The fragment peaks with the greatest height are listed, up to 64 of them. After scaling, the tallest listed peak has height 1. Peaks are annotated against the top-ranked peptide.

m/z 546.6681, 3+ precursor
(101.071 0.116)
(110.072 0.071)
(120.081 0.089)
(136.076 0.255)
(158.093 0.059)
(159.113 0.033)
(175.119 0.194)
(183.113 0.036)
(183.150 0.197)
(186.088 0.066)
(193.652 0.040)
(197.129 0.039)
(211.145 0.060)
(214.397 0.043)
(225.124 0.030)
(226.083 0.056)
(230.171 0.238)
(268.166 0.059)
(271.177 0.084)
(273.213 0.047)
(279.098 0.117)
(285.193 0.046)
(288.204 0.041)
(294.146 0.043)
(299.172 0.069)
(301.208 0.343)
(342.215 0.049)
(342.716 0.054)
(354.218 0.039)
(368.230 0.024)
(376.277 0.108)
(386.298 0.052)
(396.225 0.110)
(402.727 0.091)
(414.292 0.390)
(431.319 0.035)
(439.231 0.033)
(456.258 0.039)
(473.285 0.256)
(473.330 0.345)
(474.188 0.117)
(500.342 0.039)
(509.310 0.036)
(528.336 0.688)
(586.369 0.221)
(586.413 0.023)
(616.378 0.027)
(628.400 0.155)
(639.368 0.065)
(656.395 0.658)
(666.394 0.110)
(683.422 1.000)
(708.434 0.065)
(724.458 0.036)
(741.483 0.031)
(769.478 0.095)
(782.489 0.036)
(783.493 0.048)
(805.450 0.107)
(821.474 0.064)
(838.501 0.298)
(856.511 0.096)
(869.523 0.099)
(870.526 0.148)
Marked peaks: 175.119: y_1, 288.204: y_2, 473.285: y_4, 586.369: y_5, 683.422: y_6, 342.215: y_6++, 782.489: y_7, 869.523: y_8, 301.208: b_1, 414.292: b_2, 528.336: b_3, 656.395: b_4, 769.478: b_5, 856.511: b_6, 158.093: y_1-NH3, 271.177: y_2-NH3, 456.258: y_4-NH3, 666.394: y_6-NH3, 639.368: b_4-NH3, 838.501: b_6-H2O, 273.213: a_1, 386.298: a_2, 500.342: a_3, 628.400: a_4, 741.483: a_5, 183.150: internal PL-CO, 186.088: internal GQ, 197.129: internal VP, 211.145: internal PL, 268.166: internal PLG, 299.172: internal LGQ, 396.225: internal PLGQ, 509.310: internal PLGQL, 101.071: imm(Q), 230.171: cleaved tag
Hits:
1. [TMT6plex]-ALNQLSVPLGQLR (confidence 0.99)
Molecular formula: C70[13C]4H129N20[15N]O20
Precursor error: -0.2 ppm
Matched intensity: 73%
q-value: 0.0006
Species: Homo sapiens
Precursor neutral mass: 1636.982 Da
Order not shown by the fragments: G10-Q11

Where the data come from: Organism of origin: Homo sapiens. The sample: strain: iPSC line with NKX2-1 GFP and SFTPC tdTomato reporters; material: iPSC-derived alveolar epithelial type 2 cells; genotype: doxycycline-inducible KRAS G12D in AAVS1; extract: whole proteome; tmt mix: doxycycline vs vehicle. Digested with trypsin. Source instrument: Q Exactive HF-X. Fragments with a clear isotope pattern were recalculated as singly charged ions.